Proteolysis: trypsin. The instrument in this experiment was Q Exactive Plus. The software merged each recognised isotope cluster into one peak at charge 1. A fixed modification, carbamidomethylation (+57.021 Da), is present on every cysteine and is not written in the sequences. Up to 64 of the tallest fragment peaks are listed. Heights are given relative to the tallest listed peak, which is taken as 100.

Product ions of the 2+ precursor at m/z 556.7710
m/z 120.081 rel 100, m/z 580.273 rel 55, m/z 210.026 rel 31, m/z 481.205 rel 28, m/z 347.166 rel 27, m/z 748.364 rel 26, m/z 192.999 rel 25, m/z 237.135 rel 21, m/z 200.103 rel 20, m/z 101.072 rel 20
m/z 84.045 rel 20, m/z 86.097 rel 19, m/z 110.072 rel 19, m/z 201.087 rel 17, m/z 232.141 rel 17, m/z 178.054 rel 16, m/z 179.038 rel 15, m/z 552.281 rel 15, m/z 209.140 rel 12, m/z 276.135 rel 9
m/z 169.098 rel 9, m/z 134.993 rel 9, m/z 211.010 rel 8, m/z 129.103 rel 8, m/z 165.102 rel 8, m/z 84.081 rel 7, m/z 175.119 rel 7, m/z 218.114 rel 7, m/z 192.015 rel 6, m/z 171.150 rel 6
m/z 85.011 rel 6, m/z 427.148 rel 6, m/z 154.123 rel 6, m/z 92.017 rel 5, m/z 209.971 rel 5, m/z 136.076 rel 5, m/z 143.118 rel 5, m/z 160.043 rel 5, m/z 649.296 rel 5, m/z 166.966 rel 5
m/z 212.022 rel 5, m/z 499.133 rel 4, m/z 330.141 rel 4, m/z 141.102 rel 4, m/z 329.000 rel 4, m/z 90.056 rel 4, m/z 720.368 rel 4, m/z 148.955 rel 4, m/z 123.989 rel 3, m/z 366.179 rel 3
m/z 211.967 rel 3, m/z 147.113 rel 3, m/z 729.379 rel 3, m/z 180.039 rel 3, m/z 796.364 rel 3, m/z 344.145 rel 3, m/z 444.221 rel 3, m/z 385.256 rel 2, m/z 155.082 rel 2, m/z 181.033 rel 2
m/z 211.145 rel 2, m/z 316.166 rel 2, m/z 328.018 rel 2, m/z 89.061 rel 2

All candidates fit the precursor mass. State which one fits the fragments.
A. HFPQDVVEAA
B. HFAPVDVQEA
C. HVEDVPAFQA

C: HVEDVPAFQA. Totals of matched b and y ions: 1 for A, 1 for B and 7 for C.

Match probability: 0.99
Identified fragments: 90.056: y1+, 218.114: y2+, 237.135: b2+, 366.179: b3+, 481.205: b4+, 580.273: b5+, 748.364: b7+, 200.103: y2-H2O+, 201.087: y2-NH3+, 209.140: a2+, 552.281: a5+, 720.368: a7+, 141.102: int. PA-CO, 169.098: int. PA, 276.135: int. FQ, 316.166: int. PAF, 344.145: int. VED, 84.045: imm(E-H2O), 101.072: imm(Q), 110.072: imm(H), 120.081: imm(F)